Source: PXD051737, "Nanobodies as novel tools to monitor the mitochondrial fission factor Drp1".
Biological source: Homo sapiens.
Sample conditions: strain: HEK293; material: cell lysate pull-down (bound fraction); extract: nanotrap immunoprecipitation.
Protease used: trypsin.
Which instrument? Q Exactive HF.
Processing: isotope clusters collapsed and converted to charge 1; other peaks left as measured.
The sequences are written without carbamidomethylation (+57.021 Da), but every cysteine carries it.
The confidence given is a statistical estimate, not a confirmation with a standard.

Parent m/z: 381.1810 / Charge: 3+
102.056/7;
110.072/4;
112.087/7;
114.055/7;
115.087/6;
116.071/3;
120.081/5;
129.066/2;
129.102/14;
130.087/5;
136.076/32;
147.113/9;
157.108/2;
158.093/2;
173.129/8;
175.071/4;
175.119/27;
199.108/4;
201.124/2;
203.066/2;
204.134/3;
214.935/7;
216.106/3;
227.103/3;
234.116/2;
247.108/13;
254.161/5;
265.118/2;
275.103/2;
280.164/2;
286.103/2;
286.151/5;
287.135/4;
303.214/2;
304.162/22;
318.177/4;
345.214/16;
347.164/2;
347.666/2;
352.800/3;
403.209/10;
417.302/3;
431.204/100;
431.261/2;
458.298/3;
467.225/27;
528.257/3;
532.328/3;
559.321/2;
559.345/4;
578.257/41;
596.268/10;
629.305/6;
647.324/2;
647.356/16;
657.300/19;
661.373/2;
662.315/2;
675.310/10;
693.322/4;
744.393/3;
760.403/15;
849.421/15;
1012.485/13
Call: EYRPEYER - almost certain, 99%
Elemental formula: C50H72N14O17
Calculated mass: 1140.5200 Da
Explained intensity: 66%
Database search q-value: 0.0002
Protein: GPN-loop GTPase 1 (GPN1, Q9HCN4)
Residues: 268-275
Observed mass: 1140.521 Da
Stretches of unproven order: none
Explained peaks:
102.056: a1
112.087: Imm-R-17
136.076: Imm-Y
157.108: y1-18
158.093: y1-17
175.119: y1
199.108: internal PE-28
216.106: b3-18^2+
227.103: internal PE
234.116: y3^2+
254.161: internal RP
265.118: a2
275.103: b2-18
286.151: y2-18
287.135: y2-17
304.162: y2
347.164: y5^2+
431.204: b3-18
467.225: y3
528.257: b4-18
578.257: y4-18
596.268: y4
657.300: b5-18
675.310: b5
693.322: y5
849.421: y6
1012.485: y7